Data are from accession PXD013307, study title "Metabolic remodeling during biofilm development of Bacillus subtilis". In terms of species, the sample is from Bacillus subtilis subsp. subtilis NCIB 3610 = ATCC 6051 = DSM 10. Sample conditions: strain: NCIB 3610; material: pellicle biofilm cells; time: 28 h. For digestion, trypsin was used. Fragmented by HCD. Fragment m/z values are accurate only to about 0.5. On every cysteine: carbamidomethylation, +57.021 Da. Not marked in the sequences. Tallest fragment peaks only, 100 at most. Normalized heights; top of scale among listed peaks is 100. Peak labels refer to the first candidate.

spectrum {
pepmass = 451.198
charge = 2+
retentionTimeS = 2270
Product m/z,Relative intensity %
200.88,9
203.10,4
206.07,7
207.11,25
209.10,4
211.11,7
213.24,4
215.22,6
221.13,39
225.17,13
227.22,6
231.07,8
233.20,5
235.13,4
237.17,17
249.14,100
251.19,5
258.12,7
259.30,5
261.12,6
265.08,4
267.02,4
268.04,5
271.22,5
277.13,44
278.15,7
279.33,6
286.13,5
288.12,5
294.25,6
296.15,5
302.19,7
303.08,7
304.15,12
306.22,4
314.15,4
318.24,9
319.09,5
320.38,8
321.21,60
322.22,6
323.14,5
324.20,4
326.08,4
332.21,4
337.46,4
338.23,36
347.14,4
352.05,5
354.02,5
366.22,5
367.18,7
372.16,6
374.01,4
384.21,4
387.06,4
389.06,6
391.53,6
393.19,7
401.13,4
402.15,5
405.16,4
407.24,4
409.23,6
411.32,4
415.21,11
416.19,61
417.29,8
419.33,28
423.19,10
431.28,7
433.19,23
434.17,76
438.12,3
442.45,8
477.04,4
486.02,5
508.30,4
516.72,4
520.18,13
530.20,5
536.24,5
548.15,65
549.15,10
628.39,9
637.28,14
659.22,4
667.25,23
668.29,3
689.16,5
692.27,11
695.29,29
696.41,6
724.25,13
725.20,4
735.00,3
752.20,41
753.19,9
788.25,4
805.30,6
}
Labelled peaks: {"y2": 207.11, "b2-H2O": 286.13, "b2": 304.15, "b3-H2O": 401.13, "b3-NH3": 402.15, "b3": 419.33, "a4": 520.18, "b4-H2O": 530.20, "b4": 548.15, "b4 iso1": 549.15, "a5": 667.25, "b5": 695.29, "b5 iso1": 696.41, "b6": 752.20, "b6 iso1": 753.19}
Likeliest peptide: RFDEFGM
How sure: 90%
PTMs: none
Monoisotopic mass: 900.3800 Da
Explained intensity: 24%
Bond coverage: 5 of 6
Precursor neutral mass: 900.381 Da